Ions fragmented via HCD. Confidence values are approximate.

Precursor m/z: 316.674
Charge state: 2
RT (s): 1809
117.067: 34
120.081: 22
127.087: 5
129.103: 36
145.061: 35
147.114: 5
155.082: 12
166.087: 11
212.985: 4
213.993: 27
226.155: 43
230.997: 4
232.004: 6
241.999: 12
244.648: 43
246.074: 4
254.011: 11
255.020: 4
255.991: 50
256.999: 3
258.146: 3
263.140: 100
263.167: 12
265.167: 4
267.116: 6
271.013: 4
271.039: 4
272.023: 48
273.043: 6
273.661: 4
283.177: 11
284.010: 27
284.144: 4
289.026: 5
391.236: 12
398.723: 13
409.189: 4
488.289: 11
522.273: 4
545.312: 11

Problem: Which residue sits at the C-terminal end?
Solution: That is phenylalanine (F).

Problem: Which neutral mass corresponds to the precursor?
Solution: 631.333 Da. Working: subtract the proton mass 1.00728 from the m/z, then multiply by 2.

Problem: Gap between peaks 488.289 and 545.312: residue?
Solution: The step is 57.023; glycine (G) has residue mass 57.021 and matches it.

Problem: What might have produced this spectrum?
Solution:
1) SGPKPF | 95%

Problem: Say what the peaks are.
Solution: a2 at 117.067, immonium F at 120.081, int. GP-CO at 127.087, b2 at 145.061, int. GP at 155.082, y1 at 166.087, int. PK at 226.155, y4++ at 244.648, y2 at 263.140, int. GPK at 283.177, y3 at 391.236, y4 at 488.289, y5 at 545.312

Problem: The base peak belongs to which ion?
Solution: m/z 263.140 is identified as y2, representing the last 2 residues (PF), charge 1+.